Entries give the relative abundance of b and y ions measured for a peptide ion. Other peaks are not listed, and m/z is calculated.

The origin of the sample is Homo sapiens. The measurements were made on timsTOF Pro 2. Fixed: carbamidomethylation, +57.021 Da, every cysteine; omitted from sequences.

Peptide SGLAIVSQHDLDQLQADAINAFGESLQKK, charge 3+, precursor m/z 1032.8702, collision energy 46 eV
    329.182 <0.43> "b(4)"
    442.266 <0.33> "b(5)"
    504.280 <0.61> "y(9)^2+"
    541.334 <0.44> "b(6)"
    561.301 <0.50> "y(10)^2+"
    603.382 <0.49> "y(5)"
    628.366 <0.85> "b(7)"
    653.362 <0.27> "y(12)^2+"
    710.875 <0.12> "y(13)^2+"
    756.425 <0.48> "b(8)"
    789.446 <0.34> "y(7)"
    803.415 <0.23> "b(15)^2+"
    810.423 <0.70> "y(15)^2+"
    866.965 <0.24> "y(16)^2+"
    893.484 <1.00> "b(9)"
    896.447 <0.11> "b(17)^2+"
    931.966 <0.10> "b(18)^2+"
    936.515 <0.50> "y(8)"
    1081.048 <0.69> "b(21)^2+"
    1102.563 <0.34> "y(20)^2+"
    1121.595 <0.24> "y(10)"
    1171.093 <0.11> "y(21)^2+"
    1234.679 <0.27> "y(11)"
    1236.622 <0.26> "b(12)"
    1278.638 <0.22> "y(23)^2+"
    1328.172 <0.44> "y(24)^2+"
    1364.680 <0.14> "b(13)"
    1384.714 <0.47> "y(25)^2+"
    1420.743 <0.10> "y(13)"
    1491.780 <0.12> "y(14)"

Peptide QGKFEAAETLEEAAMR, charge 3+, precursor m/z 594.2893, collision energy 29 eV
    306.159 <0.25> "y(2)"
    377.197 <0.47> "y(3)"
    431.209 <0.18> "b(8)^2+"
    448.234 <0.32> "y(4)"
    461.251 <0.26> "b(4)"
    481.733 <0.09> "b(9)^2+"
    538.275 <0.15> "b(10)^2+"
    577.276 <0.56> "y(5)"
    590.293 <0.07> "b(5)"
    661.330 <0.47> "b(6)"
    706.319 <1.00> "y(6)"
    732.367 <0.40> "b(7)"
    798.390 <0.25> "y(14)^2+"
    819.403 <0.15> "y(7)"
    826.901 <0.21> "y(15)^2+"
    861.410 <0.36> "b(8)"
    920.451 <0.08> "y(8)"
    962.458 <0.35> "b(9)"
    1049.493 <0.37> "y(9)"

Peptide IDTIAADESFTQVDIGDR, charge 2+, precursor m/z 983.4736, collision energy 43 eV
    347.167 <0.20> "y(3)"
    460.251 <0.19> "y(4)"
    575.278 <0.70> "y(5)"
    903.453 <0.39> "y(8)"
    1050.521 <1.00> "y(9)"
    1137.553 <0.43> "y(10)"
    1266.596 <0.72> "y(11)"
    1381.623 <0.87> "y(12)"
    1452.660 <0.19> "y(13)"
    1523.697 <0.72> "y(14)"

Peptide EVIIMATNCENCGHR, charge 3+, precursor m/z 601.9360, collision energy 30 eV
    523.698 <0.52> "y(8)^2+"
    529.230 <0.19> "y(4)"
    574.222 <0.84> "y(9)^2+"
    609.741 <0.43> "y(10)^2+"
    643.273 <0.43> "y(5)"
    675.261 <0.50> "y(11)^2+"
    731.803 <0.57> "y(12)^2+"
    772.315 <1.00> "y(6)"
    788.345 <0.97> "y(13)^2+"
    932.346 <0.84> "y(7)"
    1046.389 <0.91> "y(8)"
    1147.437 <0.52> "y(9)"

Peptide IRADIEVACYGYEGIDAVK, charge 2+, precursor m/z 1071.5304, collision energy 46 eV
    317.218 <0.35> "y(3)"
    432.245 <0.42> "y(4)"
    456.257 <0.37> "b(4)"
    569.341 <0.65> "b(5)"
    602.351 <0.16> "y(6)"
    698.383 <0.18> "b(6)"
    797.452 <1.00> "b(7)"
    868.489 <0.65> "b(8)"
    1028.519 <0.42> "b(9)"
    1191.583 <0.82> "b(10)"
    1411.667 <0.18> "b(12)"
    1686.804 <0.39> "y(15)"

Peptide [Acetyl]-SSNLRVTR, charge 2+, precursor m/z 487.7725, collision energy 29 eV
    331.125 <0.74> "b(3)"
    444.209 <0.44> "b(4)"
    531.336 <1.00> "y(4)"
    644.420 <0.33> "y(5)"
    758.463 <0.82> "y(6)"
    800.426 <0.73> "b(7)"

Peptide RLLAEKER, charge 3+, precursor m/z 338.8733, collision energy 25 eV
    270.192 <0.22> "b(2)"
    304.162 <0.43> "y(2)"
    373.214 <0.10> "y(6)^2+"
    383.277 <1.00> "b(3)"
    432.257 <0.96> "y(3)"
    454.314 <0.34> "b(4)"
    561.299 <0.32> "y(4)"
    583.356 <0.23> "b(5)"
    632.336 <0.39> "y(5)"
    711.451 <0.07> "b(6)"
    745.420 <0.13> "y(6)"
    858.504 <0.04> "y(7)"

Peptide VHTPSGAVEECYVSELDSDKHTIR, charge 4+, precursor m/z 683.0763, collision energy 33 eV
    237.135 <0.64> "b(2)"
    288.203 <0.18> "y(2)"
    325.666 <0.21> "b(7)^2+"
    338.182 <0.33> "b(3)"
    375.201 <0.24> "b(8)^2+"
    389.251 <0.39> "y(3)"
    428.735 <0.07> "y(7)^2+"
    439.722 <0.26> "b(9)^2+"
    486.249 <0.25> "y(8)^2+"
    504.243 <0.25> "b(10)^2+"
    522.267 <0.04> "b(5)"
    526.310 <0.39> "y(4)"
    542.791 <0.42> "y(9)^2+"
    579.289 <0.15> "b(6)"
    584.259 <0.13> "b(11)^2+"
    607.312 <0.04> "y(10)^2+"
    650.326 <1.00> "b(7)"
    650.828 <0.69> "y(11)^2+"
    654.405 <0.44> "y(5)"
    665.790 <0.04> "b(12)^2+"
    700.362 <0.58> "y(12)^2+"
    749.394 <0.60> "b(8)"
    769.432 <0.14> "y(6)"
    781.894 <0.37> "y(13)^2+"
    856.464 <0.29> "y(7)"
    861.909 <0.21> "y(14)^2+"
    878.437 <0.15> "b(9)"
    926.431 <0.11> "y(15)^2+"
    971.490 <0.51> "y(8)"
    990.952 <0.35> "y(16)^2+"
    1007.479 <0.04> "b(10)"
    1040.486 <0.28> "y(17)^2+"
    1076.005 <0.10> "y(18)^2+"
    1084.575 <0.19> "y(9)"
    1104.516 <0.16> "y(19)^2+"
    1167.510 <0.05> "b(11)"
    1213.617 <0.17> "y(10)"
    1300.649 <0.21> "y(11)"
    1330.573 <0.04> "b(12)"
    1399.718 <0.10> "y(12)"
    1562.781 <0.09> "y(13)"

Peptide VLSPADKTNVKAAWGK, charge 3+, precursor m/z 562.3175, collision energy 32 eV
    390.214 <0.41> "y(3)"
    461.251 <1.00> "y(4)"
    532.288 <0.45> "y(5)"
    551.822 <0.38> "y(10)^2+"
    609.336 <0.53> "y(11)^2+"
    644.854 <0.64> "y(12)^2+"
    660.383 <0.89> "y(6)"
    693.380 <0.88> "y(13)^2+"
    736.896 <0.63> "y(14)^2+"
    974.542 <0.58> "y(9)"
    1217.664 <0.16> "y(11)"
    1288.701 <0.13> "y(12)"

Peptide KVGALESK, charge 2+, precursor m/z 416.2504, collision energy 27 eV
    234.145 <0.44> "y(2)"
    356.229 <0.45> "b(4)"
    363.187 <0.47> "y(3)"
    476.271 <0.44> "y(4)"
    604.330 <1.00> "y(6)"

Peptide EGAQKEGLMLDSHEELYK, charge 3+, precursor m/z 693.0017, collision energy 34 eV
    187.071 <0.20> "b(2)"
    310.176 <0.20> "y(2)"
    386.167 <0.39> "b(4)"
    409.706 <0.83> "y(6)^2+"
    423.260 <0.28> "y(3)"
    453.222 <0.36> "y(7)^2+"
    472.729 <0.21> "b(9)^2+"
    510.735 <0.45> "y(8)^2+"
    514.262 <0.18> "b(5)"
    552.303 <0.53> "y(4)"
    567.277 <0.88> "y(9)^2+"
    586.784 <0.29> "b(11)^2+"
    632.798 <0.23> "y(10)^2+"
    643.305 <0.33> "b(6)"
    681.345 <0.33> "y(5)"
    689.340 <0.29> "y(11)^2+"
    700.326 <0.09> "b(7)"
    782.372 <0.42> "y(13)^2+"
    813.410 <0.61> "b(8)"
    818.404 <0.09> "y(6)"
    827.872 <0.18> "b(15)^2+"
    846.419 <0.23> "y(14)^2+"
    884.415 <0.56> "b(16)^2+"
    905.436 <0.35> "y(7)"
    910.448 <0.08> "y(15)^2+"
    944.451 <0.45> "b(9)"
    974.478 <0.08> "y(17)^2+"
    1020.463 <0.83> "y(8)"
    1057.535 <0.17> "b(10)"
    1133.547 <0.55> "y(9)"
    1172.562 <1.00> "b(11)"
    1259.594 <0.32> "b(12)"
    1264.588 <0.11> "y(10)"
    1434.693 <0.17> "y(12)"
    1691.831 <0.22> "y(14)"

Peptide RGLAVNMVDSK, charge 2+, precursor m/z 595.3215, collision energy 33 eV
    349.172 <0.29> "y(3)"
    398.251 <0.37> "b(4)"
    448.240 <0.14> "y(4)"
    497.319 <0.62> "b(5)"
    611.362 <1.00> "b(6)"
    693.324 <0.14> "y(6)"
    742.403 <0.47> "b(7)"
    841.471 <0.32> "b(8)"
    956.498 <0.49> "b(9)"
    1043.530 <0.33> "b(10)"

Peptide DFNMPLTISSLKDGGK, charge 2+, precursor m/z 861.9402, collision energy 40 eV
    263.103 <0.97> "b(2)"
    376.183 <0.68> "y(4)"
    377.146 <0.94> "b(3)"
    504.278 <0.68> "y(5)"
    508.186 <0.74> "b(4)"
    605.239 <0.50> "b(5)"
    704.394 <0.16> "y(7)"
    718.323 <0.19> "b(6)"
    791.426 <1.00> "y(8)"
    1005.557 <0.32> "y(10)"
    1106.519 <0.66> "b(10)"
    1118.642 <0.60> "y(11)"
    1215.694 <0.21> "y(12)"
    1347.698 <0.16> "b(12)"